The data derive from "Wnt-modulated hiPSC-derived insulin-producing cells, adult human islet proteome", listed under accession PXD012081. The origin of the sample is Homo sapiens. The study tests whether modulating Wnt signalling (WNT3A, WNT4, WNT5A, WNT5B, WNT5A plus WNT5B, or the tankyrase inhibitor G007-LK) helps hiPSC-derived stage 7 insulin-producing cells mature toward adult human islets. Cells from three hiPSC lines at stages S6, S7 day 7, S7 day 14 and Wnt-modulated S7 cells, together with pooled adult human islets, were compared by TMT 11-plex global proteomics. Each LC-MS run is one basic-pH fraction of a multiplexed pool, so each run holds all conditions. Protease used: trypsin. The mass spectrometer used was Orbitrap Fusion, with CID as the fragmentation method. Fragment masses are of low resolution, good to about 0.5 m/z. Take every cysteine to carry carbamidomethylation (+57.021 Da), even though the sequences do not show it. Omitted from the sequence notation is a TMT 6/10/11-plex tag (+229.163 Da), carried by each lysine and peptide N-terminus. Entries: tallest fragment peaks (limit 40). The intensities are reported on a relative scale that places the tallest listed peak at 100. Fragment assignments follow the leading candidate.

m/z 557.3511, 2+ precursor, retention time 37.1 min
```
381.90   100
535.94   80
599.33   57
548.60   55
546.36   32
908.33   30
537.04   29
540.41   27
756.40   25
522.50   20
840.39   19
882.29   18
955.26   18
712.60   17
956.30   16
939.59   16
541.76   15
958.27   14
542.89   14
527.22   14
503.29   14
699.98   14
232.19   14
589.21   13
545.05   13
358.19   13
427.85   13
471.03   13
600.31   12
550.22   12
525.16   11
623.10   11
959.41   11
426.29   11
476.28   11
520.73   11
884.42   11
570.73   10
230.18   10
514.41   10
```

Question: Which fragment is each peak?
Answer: 358.19 is b1 | 548.60 is precursor-H2O++ | 599.33 is b3 | 600.31 is b3 M+1 | 756.40 is y6 | 840.39 is b5 | 939.59 is b6

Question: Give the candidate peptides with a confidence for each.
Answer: QLQIQVR
Estimated probability: 0.95
Other possibilities: -